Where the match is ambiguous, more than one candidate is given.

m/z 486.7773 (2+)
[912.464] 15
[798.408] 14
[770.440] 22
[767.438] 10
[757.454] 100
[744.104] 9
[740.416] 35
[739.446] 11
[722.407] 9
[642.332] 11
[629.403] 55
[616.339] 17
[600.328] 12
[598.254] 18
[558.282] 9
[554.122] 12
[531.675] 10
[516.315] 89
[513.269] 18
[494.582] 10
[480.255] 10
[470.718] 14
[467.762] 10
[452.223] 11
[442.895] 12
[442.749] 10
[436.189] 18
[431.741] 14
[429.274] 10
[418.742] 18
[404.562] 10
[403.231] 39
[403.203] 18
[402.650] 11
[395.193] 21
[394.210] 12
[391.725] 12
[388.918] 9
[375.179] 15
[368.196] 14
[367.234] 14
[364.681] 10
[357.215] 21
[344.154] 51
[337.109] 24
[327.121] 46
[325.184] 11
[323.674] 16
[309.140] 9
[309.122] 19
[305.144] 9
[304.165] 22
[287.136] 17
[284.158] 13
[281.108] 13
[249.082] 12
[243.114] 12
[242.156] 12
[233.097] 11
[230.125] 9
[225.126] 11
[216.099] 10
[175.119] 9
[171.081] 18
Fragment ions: 175.119: y1 | 216.099: b2 | 287.136: y2-17 | 304.165: y2 | 344.154: b3 | 403.231: y3 | 516.315: y4 | 629.403: y5 | 739.446: y6-18 | 740.416: y6-17 | 757.454: y6
Candidate peptides:
1) TNQILVER | 0.99
PTMs: none; Chemical formula: C41H73N13O14; Precursor mass error: +0.1 ppm; Explained intensity: 37%; Bond coverage: 6 of 7; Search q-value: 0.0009; Protein match: Carbamoyl-phosphate synthase [ammonia], mitochondrial (Cps1, Q8C196); Residues: 617-624; Taxon: Mus musculus; Observed mass: 971.540 Da; Termini: one end was not made by the enzyme; Order not fixed by the main ion series: T1-N2

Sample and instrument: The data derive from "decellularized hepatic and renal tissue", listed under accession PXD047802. The biological material was derived from Mus musculus. For digestion, trypsin was used. Acquisition was done on impact II.